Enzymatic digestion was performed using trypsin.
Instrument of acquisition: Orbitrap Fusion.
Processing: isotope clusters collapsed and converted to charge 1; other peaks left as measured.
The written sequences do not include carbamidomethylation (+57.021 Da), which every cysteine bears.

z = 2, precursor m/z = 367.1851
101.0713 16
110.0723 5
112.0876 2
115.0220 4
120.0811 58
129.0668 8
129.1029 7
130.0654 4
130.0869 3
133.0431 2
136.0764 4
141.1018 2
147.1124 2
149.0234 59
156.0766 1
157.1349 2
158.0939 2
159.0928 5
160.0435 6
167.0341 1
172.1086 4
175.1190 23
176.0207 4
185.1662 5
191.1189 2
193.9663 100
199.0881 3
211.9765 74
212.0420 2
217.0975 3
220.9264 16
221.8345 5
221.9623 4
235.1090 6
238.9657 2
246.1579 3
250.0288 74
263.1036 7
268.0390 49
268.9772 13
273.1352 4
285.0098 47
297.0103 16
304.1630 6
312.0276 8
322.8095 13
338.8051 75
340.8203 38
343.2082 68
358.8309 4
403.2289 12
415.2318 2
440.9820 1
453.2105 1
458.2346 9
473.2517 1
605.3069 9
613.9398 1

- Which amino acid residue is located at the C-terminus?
  Arginine, symbol R.

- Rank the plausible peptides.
  GAFDPAR
Chance of being right: 98%

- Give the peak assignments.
  343.2082 -> y3 | 120.0811 -> F immonium | 175.1190 -> y1 | 101.0713 -> a2 | 605.3069 -> y5 | 458.2346 -> y4 | 129.0668 -> b2 | 246.1579 -> y2 | 158.0939 -> y1-NH3 | 112.0876 -> R-NH3 immonium

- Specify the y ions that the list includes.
  y1, y2, y3, y4 and y5.

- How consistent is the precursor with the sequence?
  The error is +0.2 ppm, given a calculated m/z of 367.1850.